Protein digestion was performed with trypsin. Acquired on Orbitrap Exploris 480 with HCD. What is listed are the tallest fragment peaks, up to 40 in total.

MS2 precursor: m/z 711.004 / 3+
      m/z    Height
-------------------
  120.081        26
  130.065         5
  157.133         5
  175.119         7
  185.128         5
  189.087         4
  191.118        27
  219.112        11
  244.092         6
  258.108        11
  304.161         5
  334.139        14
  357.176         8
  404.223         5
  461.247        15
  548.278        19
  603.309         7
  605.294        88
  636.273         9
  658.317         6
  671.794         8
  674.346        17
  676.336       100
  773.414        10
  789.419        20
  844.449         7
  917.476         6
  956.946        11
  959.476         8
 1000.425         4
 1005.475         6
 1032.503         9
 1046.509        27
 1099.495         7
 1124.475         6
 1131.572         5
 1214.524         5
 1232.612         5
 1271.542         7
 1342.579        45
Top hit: AFDATGNHWVDGAIAGSGGTAR [secure]
Elemental formula: C91H135N29O31
Backbone bonds with an ion: 13 of 21
Precursor neutral mass: 2129.990 Da
Identified fragments: {"immonium F": 120.081, "int AI-CO": 157.133, "y1+": 175.119, "int AI": 185.128, "a2+": 191.118, "b2+": 219.112, "int DGA": 244.092, "b3+": 334.139, "int DGAI": 357.176, "y4+": 404.223, "y5+": 461.247, "y6+": 548.278, "y7+": 605.294, "b12++": 636.273, "b13++": 671.794, "y8+": 676.336, "y9+": 789.419, "y11+": 917.476, "y20++": 956.946, "b9+": 1000.425, "y12+": 1032.503, "b10+": 1099.495, "y13+": 1131.572, "b11+": 1214.524, "b12+": 1271.542, "b13+": 1342.579}